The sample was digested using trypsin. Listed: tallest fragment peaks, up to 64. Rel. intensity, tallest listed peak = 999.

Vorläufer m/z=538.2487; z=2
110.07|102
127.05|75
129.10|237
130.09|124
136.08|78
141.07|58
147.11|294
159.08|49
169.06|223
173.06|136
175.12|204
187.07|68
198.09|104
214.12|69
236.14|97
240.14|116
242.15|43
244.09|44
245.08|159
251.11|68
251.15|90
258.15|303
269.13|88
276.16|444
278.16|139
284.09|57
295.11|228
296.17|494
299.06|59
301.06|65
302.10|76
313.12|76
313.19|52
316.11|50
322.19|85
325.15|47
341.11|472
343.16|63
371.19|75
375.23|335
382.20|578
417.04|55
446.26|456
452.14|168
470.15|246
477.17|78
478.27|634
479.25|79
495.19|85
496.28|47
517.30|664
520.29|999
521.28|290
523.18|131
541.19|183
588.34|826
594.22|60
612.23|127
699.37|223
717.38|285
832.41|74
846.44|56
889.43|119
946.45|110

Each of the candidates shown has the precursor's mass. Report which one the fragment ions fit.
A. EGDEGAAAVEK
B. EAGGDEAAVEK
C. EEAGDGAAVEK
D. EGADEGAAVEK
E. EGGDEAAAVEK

Select E (EGGDEAAAVEK). Looking at matched b and y ions, we get 10 for A, 6 for B, 6 for C, 8 for D and 12 for E.

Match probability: 99%
Fragment ions:
| m/z | ion |
|---|---|
| 129.10 | y1-18 |
| 130.09 | y1-17 |
| 147.11 | y1 |
| 159.08 | a2 |
| 169.06 | b2-18 |
| 173.06 | int GD |
| 187.07 | b2 |
| 214.12 | int AAA |
| 242.15 | int AAV |
| 244.09 | b3 |
| 245.08 | int DE |
| 258.15 | y2-18 |
| 276.16 | y2 |
| 284.09 | int GDE-18 |
| 302.10 | int GDE |
| 313.19 | int AAAV |
| 316.11 | int DEA |
| 341.11 | b4-18 |
| 343.16 | int EAAA |
| 371.19 | int AAVE |
| 375.23 | y3 |
| 446.26 | y4 |
| 470.15 | b5-18 |
| 517.30 | y5 |
| 541.19 | b6-18 |
| 588.34 | y6 |
| 612.23 | b7-18 |
| 699.37 | y7-18 |
| 717.38 | y7 |
| 832.41 | y8 |
| 889.43 | y9 |
| 946.45 | y10 |